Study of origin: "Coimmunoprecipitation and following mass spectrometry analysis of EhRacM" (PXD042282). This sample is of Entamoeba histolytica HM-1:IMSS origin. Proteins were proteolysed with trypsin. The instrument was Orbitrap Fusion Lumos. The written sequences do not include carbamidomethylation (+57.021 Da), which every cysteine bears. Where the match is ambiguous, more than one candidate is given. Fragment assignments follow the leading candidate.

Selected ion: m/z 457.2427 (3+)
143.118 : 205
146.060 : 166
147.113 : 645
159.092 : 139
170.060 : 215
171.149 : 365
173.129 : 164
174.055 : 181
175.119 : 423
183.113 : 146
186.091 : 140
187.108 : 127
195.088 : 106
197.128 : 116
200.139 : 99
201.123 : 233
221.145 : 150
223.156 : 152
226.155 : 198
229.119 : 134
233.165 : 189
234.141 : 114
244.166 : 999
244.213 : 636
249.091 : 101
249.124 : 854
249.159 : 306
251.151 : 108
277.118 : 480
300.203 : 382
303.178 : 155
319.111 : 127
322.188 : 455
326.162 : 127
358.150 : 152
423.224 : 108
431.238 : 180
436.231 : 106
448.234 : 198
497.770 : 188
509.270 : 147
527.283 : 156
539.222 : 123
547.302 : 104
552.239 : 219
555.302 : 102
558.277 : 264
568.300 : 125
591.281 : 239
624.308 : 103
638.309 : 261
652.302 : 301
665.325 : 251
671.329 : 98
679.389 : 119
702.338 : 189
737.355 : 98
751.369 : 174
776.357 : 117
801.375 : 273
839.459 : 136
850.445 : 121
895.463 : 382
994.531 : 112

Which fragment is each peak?
147.113 [y1 +K] | 244.166 [y2 +P] | 679.389 [y6] | 895.463 [y8 +SE] | 448.234 [y8++] | 994.531 [y9 +V] | 497.770 [y9++] | 547.302 [y10++ +V] | 277.118 [b2 +FE] | 226.155 [y2-H2O] | 249.124 [a2] | 436.231 [int. HQGI]

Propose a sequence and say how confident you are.
FEVVSEHQGIPK
Certainty: 99%

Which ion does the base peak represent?
The ion observed at m/z 244.166 is y2. It represents the last 2 residues (PK), charge 1+.